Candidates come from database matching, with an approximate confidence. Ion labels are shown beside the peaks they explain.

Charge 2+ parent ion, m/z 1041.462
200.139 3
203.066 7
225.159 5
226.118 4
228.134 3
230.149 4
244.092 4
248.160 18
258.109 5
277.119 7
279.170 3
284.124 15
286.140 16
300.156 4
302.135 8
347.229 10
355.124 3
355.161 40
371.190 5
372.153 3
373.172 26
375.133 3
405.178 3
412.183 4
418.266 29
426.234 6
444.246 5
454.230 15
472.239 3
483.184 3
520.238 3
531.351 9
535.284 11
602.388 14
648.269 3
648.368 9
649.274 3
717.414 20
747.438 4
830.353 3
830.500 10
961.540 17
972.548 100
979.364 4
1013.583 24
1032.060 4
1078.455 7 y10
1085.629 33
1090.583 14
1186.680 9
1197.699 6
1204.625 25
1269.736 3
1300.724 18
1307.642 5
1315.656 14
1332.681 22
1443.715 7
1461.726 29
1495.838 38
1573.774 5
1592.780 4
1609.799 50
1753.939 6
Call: IQSGDNGKM[Oxidation]GANNDTEGTTR [60%]
Neutral mass: 2080.909 Da

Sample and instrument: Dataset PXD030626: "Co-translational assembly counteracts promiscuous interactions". The sample comes from Saccharomyces cerevisiae. Recorded for this sample: material: affinity pull-down eluate. Enzymatic digestion was performed using trypsin. Analysis was carried out on Orbitrap Fusion Lumos. Where isotope peaks gave a fragment's charge, it was converted to its singly charged m/z.